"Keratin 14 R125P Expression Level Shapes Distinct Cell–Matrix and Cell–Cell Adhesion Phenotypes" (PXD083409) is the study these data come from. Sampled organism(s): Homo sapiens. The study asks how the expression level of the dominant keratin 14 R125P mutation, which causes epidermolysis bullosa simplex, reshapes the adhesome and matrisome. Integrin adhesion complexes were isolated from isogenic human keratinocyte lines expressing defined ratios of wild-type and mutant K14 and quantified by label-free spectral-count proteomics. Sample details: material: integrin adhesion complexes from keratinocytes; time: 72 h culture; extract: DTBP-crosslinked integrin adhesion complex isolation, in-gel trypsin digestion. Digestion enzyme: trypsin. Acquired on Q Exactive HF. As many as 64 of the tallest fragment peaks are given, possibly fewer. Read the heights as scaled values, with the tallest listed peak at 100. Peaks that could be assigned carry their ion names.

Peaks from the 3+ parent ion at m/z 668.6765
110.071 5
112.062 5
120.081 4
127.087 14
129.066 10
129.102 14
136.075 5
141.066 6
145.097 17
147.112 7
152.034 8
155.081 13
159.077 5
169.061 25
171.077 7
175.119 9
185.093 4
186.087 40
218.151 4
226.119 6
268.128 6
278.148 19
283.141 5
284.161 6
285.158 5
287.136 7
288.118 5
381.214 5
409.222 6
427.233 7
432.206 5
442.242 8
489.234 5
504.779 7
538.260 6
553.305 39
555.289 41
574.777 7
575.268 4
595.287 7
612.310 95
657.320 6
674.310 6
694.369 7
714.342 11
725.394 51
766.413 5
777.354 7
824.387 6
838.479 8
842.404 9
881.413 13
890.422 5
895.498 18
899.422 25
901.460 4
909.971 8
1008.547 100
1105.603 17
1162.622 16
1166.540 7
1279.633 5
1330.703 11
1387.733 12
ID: unknown